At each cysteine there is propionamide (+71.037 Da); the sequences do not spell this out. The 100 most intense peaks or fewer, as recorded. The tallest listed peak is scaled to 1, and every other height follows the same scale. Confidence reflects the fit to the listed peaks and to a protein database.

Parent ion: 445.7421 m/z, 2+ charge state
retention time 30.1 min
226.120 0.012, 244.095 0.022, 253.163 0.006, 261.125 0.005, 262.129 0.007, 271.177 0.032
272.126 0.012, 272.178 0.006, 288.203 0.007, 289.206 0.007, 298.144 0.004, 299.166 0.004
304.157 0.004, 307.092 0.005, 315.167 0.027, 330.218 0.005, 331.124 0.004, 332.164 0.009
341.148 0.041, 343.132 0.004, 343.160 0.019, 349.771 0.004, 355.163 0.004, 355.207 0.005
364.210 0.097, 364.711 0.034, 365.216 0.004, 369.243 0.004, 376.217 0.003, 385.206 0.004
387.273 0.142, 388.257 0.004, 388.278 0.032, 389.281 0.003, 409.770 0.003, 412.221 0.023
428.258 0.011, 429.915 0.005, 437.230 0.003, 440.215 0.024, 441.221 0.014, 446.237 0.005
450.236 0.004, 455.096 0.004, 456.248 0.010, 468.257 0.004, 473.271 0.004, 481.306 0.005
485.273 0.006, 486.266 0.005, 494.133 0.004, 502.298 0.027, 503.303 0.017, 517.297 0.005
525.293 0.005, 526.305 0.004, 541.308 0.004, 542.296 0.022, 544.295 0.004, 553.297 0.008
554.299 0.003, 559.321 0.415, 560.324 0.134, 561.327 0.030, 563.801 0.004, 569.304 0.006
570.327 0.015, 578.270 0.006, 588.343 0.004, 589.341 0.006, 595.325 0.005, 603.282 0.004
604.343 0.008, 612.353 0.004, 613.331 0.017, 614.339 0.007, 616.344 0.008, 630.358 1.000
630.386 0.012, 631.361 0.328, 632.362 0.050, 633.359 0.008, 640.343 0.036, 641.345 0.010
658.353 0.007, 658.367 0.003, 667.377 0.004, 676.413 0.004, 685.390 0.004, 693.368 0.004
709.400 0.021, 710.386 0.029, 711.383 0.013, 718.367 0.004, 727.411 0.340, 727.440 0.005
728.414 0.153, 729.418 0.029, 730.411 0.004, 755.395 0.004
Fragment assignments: 288.20 = y2 +LR; 387.27 = y3 +V; 502.30 = y4 +D; 559.32 = y5 +G; 630.36 = y6 +A; 727.41 = y7 +P; 364.21 = y7²⁺; 261.13 = b2 +YP; 332.16 = b3 +A; 603.28 = b6 +GDV; 271.18 = y2-NH3; 485.27 = y4-NH3; 541.31 = y5-H2O; 542.30 = y5-NH3; 612.35 = y6-H2O; 613.33 = y6-NH3; 709.40 = y7-H2O; 710.39 = y7-NH3; 355.21 = y7-H2O²⁺; 437.23 = prec-NH3²⁺; 226.12 = int. PAG; 244.10 = int. AGD; 272.13 = int. GDV; 341.15 = int. PAGD; 343.16 = int. AGDV; 385.21 = int. GDVL; 440.22 = int. PAGDV; 553.30 = int. PAGDVL; 272.18 = y2-NH3 iso1; 364.71 = y7²⁺ iso1; 365.22 = y7²⁺ iso2; 388.28 = y3 iso1; 389.28 = y3 iso2; 441.22 = int. PAGDV iso1; 503.30 = y4 iso1; 554.30 = int. PAGDVL iso1; 560.32 = y5 iso1; 561.33 = y5 iso2; 614.34 = y6-NH3 iso1; 631.36 = y6 iso1; 632.36 = y6 iso2; 633.36 = y6 iso3; 711.38 = y7-NH3 iso1; 728.41 = y7 iso1; 729.42 = y7 iso2
Match: YPAGDVLR
Probability: 0.99
Runners-up: none
Chemical formula: C40H63N11O12 | Theoretical neutral mass: 889.4658 Da | Bond coverage: 6 of 7 | Protein match: IgGFc-binding protein (FCGBP, Q9Y6R7) | Residues: 185-192 | Measured neutral mass: 889.470 Da

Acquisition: In terms of species, the sample is from Homo sapiens. Sample details: material: cerebral cortex; clinical group: Alzheimer disease; extract: sarkosyl-insoluble fraction. The digest was prepared with trypsin. Instrument: timsTOF Pro.